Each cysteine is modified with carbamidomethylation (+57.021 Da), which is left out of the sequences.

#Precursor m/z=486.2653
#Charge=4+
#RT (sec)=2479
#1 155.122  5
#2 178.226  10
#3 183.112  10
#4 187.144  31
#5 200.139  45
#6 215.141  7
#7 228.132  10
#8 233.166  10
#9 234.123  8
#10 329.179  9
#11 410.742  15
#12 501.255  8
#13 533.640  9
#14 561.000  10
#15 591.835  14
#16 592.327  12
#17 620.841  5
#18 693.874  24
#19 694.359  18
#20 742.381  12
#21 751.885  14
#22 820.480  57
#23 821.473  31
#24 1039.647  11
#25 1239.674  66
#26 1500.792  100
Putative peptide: NLTLNFGPQHPAAHGVLR, 90%
Molecular formula: C87H136N28O23 | Theoretical neutral mass: 1941.0333 Da | Mass error: -0.6 ppm | Observed mass: 1941.032 Da | Order not shown by the fragments: N1-L2, P8-H10, P11-R18
Peaks accounted for: 187.144 = internal LT-CO, 200.139 = a2, 215.141 = internal LT, 228.132 = b2, 329.179 = b3, 410.742 = y8²⁺, 591.835 = y11²⁺, 693.874 = y13²⁺, 742.381 = b7-H2O, 820.480 = y8, 1239.674 = y12, 1500.792 = y14

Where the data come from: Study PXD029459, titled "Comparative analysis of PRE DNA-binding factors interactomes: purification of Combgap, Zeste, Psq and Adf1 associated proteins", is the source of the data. The sample analysed here came from Drosophila melanogaster. Sample conditions: strain: S2 cells; material: nuclear extract; extract: immunoprecipitation eluate. Proteins were proteolysed with trypsin. Data acquired on Orbitrap Fusion Lumos.